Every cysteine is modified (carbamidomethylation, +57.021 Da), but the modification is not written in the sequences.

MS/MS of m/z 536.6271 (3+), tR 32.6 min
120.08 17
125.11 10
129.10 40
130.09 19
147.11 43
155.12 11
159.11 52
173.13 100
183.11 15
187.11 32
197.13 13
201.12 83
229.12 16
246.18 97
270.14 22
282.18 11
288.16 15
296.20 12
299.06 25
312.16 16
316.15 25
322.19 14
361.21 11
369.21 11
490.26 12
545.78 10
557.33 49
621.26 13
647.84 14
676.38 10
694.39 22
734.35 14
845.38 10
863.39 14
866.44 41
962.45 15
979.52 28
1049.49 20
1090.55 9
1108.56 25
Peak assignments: [(147.11, "y1 +K"), (246.18, "y2 +V"), (361.21, "y3 +D"), (557.33, "y5 +PV"), (694.39, "y6 +H"), (866.44, "y8 +GD"), (979.52, "y9 +L"), (490.26, "y9++"), (1108.56, "y10 +E"), (647.84, "y12++ +SV"), (201.12, "b2 +LS"), (129.10, "y1-H2O"), (130.09, "y1-NH3"), (676.38, "y6-H2O"), (1090.55, "y10-H2O"), (545.78, "y10-H2O++"), (183.11, "b2-H2O"), (296.20, "b3-H2O"), (173.13, "a2"), (159.11, "internal SV-CO"), (187.11, "internal SV"), (197.13, "internal PV"), (229.12, "internal VE"), (270.14, "internal SLS-H2O"), (288.16, "internal SLS"), (312.16, "internal PVD"), (316.15, "internal SVE")]
Likeliest peptide: LSLSVELGDHPVDVK (0.99)
Backbone bonds with an ion: 10 of 14
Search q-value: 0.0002
Order not fixed by the main ion series: L1-S2, S4-V5, G8-D9, P11-V12

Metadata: The origin of the sample is Roseburia intestinalis L1-82. The peptides result from digestion with trypsin. Instrument: Q Exactive; fragmentation: HCD.